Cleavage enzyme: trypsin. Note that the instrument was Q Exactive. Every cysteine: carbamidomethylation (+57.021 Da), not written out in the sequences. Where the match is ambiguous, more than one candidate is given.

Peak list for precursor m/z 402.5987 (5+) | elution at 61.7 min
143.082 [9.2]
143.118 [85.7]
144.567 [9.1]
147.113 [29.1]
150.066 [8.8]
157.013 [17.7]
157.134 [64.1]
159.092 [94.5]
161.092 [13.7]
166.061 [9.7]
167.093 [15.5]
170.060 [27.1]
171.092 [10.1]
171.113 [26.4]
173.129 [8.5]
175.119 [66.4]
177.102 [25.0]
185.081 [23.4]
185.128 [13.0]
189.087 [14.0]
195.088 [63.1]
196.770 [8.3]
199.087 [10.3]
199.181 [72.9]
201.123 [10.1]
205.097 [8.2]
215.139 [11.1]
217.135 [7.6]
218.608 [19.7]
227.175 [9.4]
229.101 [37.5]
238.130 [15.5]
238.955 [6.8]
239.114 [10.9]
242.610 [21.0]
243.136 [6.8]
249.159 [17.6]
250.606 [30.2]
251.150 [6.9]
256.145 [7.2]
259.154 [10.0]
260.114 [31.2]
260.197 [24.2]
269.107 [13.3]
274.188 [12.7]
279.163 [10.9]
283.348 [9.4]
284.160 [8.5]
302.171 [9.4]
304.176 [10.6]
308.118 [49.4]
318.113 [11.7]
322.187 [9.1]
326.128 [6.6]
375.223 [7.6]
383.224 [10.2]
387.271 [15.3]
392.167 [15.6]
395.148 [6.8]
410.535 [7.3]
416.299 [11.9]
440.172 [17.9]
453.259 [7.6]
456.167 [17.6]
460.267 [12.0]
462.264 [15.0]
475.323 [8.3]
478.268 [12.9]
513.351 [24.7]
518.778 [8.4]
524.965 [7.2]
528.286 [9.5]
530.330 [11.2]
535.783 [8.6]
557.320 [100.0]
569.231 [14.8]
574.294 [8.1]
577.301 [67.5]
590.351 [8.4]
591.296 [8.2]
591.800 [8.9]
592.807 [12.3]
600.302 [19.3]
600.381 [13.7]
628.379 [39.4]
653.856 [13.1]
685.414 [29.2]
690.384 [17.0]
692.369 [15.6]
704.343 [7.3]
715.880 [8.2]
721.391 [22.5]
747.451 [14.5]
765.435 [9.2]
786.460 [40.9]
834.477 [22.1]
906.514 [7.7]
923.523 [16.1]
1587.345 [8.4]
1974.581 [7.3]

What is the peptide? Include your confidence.
1. HGMWGAGLEM[Oxidation]HTKPWVR (firm)

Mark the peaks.
159.092 W immonium | 167.093 a2 | 175.119 y1 | 195.088 b2 | 274.188 y2 | 279.163 y4++ | 308.118 b3-H2O | 326.128 b3 | 453.259 y7-H2O++ | 460.267 y3 | 462.264 y7++ | 535.783 y8++ | 557.320 y4 | 569.231 b5 | 591.296 y9-H2O++ | 591.800 y9-H2O++ 13C | 600.302 y9++ | 685.414 y5 | 786.460 y6 | 923.523 y7

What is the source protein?
Hcy-binding domain-containing protein (A0A8C4IDY6), residues 321 to 337 (not unique: other genes encoding it, 1).

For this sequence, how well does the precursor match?
The theoretical value, m/z 402.5985, yields a relative error of +0.6 ppm.